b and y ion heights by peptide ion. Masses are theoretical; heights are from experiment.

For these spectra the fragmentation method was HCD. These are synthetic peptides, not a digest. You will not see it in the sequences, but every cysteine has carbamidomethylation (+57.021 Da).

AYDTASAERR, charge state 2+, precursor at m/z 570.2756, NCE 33
175.119 372 y1
235.108 135 b2
331.220 241 y2
350.135 94 b3
395.712 999 y7²⁺
453.225 173 y8²⁺
534.757 125 y9²⁺
965.432 123 b9

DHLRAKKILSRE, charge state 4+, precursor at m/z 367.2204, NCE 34
148.060 16 y1
252.642 54 y4²⁺
253.093 343 b2
261.643 33 b4²⁺
283.840 67 b7³⁺
297.161 5 b5²⁺
304.162 39 y2
309.184 12 y5²⁺
315.534 127 y8³⁺
321.535 122 b8³⁺
359.229 67 b9³⁺
361.209 61 b6²⁺
366.177 30 b3
367.568 18 y9³⁺
373.232 19 y6²⁺
391.194 999 y3
405.263 167 y10³⁺
425.256 149 b7²⁺
437.279 5 y7²⁺
440.274 9 b11³⁺
450.949 77 y11³⁺
472.798 49 y8²⁺
481.798 53 b8²⁺
504.278 846 y4
522.278 12 b4
593.315 11 b5
607.391 30 y10²⁺
617.362 114 y5
721.410 58 b6
745.457 10 y6
849.505 13 b7

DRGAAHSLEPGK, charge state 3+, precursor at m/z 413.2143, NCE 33
147.113 255 y1
204.134 284 y2
272.135 28 b2
301.187 999 y3
304.649 548 b6²⁺
315.676 7 y6²⁺
329.157 15 b3
348.165 698 b7²⁺
384.206 39 y7²⁺
400.194 91 b4
404.707 134 b8²⁺
430.230 47 y4
469.228 375 b9²⁺
471.231 816 b5
483.754 11 y10²⁺
517.754 37 b10²⁺
543.314 31 y5
546.265 38 b11²⁺
608.290 128 b6
630.346 133 y6
695.322 61 b7
767.405 6 y7
808.406 23 b8
937.449 54 b9

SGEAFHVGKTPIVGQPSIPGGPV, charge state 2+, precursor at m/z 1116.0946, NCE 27
215.139 67 y2
272.160 60 y3
329.182 27 y4
426.235 999 y5
539.319 50 y6
629.268 45 b6
723.404 150 y8
728.336 71 b7
754.896 30 b15²⁺
785.358 12 b8
846.939 32 b17²⁺
870.494 19 y18²⁺
903.481 95 b18²⁺
908.484 35 y10
913.453 35 b9
1009.029 69 b21²⁺
1014.500 55 b10
1217.689 23 y13
1224.637 38 b12
1323.706 74 b13
1380.727 15 b14
1503.853 30 y16
1508.786 105 b15
1805.954 160 b18

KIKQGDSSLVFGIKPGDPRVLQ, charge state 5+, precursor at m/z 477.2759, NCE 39
147.076 256 y1
242.186 142 b2
260.160 28 y2
306.695 43 y5²⁺
335.698 23 b6²⁺
337.198 10 y9³⁺
370.281 16 b3
379.214 16 b7²⁺
422.730 55 b8²⁺
441.246 35 y8²⁺
479.272 62 b9²⁺
498.340 8 b4
505.293 68 y9²⁺
515.330 34 y4
528.806 16 b10²⁺
555.361 12 b5
590.346 30 y11²⁺
612.383 999 y5
663.880 42 y12²⁺
670.388 54 b6
757.420 30 b7
784.431 27 y7
844.452 106 b8
881.484 218 y8
957.536 67 b9
1009.579 12 y9

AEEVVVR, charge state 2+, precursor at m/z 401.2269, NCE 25
175.119 92 y1
201.087 489 b2
236.666 23 y4²⁺
274.187 169 y2
330.130 124 b3
365.708 9 y6²⁺
373.256 259 y3
429.198 26 b4
472.324 343 y4
601.367 999 y5
730.409 61 y6

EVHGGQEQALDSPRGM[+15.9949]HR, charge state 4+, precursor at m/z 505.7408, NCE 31
175.119 112 y1
366.177 30 b3
369.164 116 b7²⁺
385.198 77 y6²⁺
428.714 378 y7²⁺
433.194 76 b8²⁺
468.712 27 b9²⁺
480.220 30 b5
486.227 726 y8²⁺
542.769 766 y9²⁺
578.288 999 y10²⁺
608.279 249 b6
642.317 236 y11²⁺
706.839 42 y12²⁺
737.321 230 b7
865.380 83 b8
936.417 76 b9

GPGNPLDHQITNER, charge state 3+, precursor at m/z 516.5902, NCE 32
155.081 180 b2
175.119 64 y1
212.103 73 b3
304.162 20 y2
326.146 93 b4
380.701 8 y6²⁺
394.688 10 b8²⁺
418.204 48 y3
449.230 164 y7²⁺
458.717 16 b9²⁺
506.744 133 y8²⁺
519.252 240 y4
563.286 108 y9²⁺
611.812 999 y10²⁺
632.336 225 y5
651.310 21 b7
668.834 83 y11²⁺
697.345 385 y12²⁺
760.395 190 y6
788.369 25 b8
897.454 130 y7
1012.481 113 y8
1125.565 39 y9
1222.617 18 y10

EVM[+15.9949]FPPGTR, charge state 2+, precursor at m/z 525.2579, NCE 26
175.119 75 y1
229.118 46 b2
264.150 131 y5²⁺
276.167 12 y2
376.154 121 b3
411.202 113 y7²⁺
430.241 170 y4
523.222 23 b4
527.294 999 y5
674.362 321 y6
821.397 134 y7

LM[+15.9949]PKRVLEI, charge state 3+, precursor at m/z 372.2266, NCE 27
132.102 999 y1
261.127 533 b2
321.691 100 b5²⁺
371.226 225 b6²⁺
427.777 691 y7²⁺
492.289 426 b8²⁺
501.294 417 y8²⁺
629.398 76 y5
741.444 97 b6
757.493 118 y6

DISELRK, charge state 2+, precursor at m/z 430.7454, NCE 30
147.113 81 y1
229.118 168 b2
303.214 22 y2
316.150 17 b3
316.690 153 y5²⁺
373.232 72 y6²⁺
416.298 138 y3
545.341 93 y4
632.373 999 y5
714.378 15 b6

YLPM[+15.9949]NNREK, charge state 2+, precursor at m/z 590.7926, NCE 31
147.113 22 y1
277.155 86 b2
452.719 168 y7²⁺
453.219 999 b7²⁺
904.431 43 y7
905.430 340 b7